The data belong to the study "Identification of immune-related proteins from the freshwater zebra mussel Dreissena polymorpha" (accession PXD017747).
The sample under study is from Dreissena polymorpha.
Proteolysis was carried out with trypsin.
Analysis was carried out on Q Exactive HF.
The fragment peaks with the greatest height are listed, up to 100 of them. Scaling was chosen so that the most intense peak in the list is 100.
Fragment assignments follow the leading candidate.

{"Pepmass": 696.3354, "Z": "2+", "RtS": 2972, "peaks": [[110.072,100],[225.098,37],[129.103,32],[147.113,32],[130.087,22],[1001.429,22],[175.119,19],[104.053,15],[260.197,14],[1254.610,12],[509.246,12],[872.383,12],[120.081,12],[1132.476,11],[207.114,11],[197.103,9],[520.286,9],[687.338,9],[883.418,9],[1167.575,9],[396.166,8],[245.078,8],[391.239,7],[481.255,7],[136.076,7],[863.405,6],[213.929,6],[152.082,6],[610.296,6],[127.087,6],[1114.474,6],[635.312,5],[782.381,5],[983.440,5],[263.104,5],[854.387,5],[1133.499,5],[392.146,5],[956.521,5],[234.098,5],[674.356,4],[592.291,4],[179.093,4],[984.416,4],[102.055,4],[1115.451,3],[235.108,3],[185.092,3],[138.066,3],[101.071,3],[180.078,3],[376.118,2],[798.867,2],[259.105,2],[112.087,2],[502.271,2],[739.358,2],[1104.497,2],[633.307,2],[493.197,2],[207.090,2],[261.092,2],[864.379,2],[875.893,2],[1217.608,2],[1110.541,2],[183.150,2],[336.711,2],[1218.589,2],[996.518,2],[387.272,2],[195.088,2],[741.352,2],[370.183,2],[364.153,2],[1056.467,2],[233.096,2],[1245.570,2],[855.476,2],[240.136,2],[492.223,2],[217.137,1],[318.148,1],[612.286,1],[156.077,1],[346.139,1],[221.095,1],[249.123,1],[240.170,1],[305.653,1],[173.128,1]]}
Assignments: 147.11 [y1 +K], 260.20 [y2 +I], 391.24 [y3 +M], 520.29 [y4 +E], 635.31 [y5 +D], 782.38 [y6 +F], 883.42 [y7 +T], 996.52 [y8 +I], 1110.54 [y9 +N], 1167.58 [y10 +G], 1254.61 [y11 +S], 225.10 [b2 +HS], 396.17 [b4 +GN], 509.25 [b5 +I], 610.30 [b6 +T], 305.65 [b6^2], 872.38 [b8 +FD], 1001.43 [b9 +E], 1132.48 [b10 +M], 1245.57 [b11 +I], 129.10 [y1-H2O], 130.09 [y1-NH3], 502.27 [y4-H2O], 207.09 [b2-H2O], 492.22 [b5-NH3], 592.29 [b6-H2O], 739.36 [b7-H2O], 370.18 [b7-H2O^2], 854.39 [b8-H2O], 983.44 [b9-H2O], 984.42 [b9-NH3], 1114.47 [b10-H2O], 1115.45 [b10-NH3], 197.10 [a2], 481.26 [a5], 687.34 [parent-H2O^2], 233.10 [internal-EM-CO], 235.11 [internal-FD-CO], 245.08 [internal-DE], 249.12 [internal-TF], 259.11 [internal-SGN], 261.09 [internal-EM], 263.10 [internal-FD], 346.14 [internal-TFD-H2O], 364.15 [internal-TFD], 376.12 [internal-DEM], 392.15 [internal-FDE], 493.20 [internal-TFDE], 102.06 [E immonium], 104.05 [M immonium], 110.07 [H immonium], 120.08 [F immonium]
Suggested sequence: HSGNITFDEMIK
How sure: 0.99
Mods: none | Monoisotopic mass: 1390.6551 Da | Mass error: +0.8 ppm | Precursor neutral mass: 1390.656 Da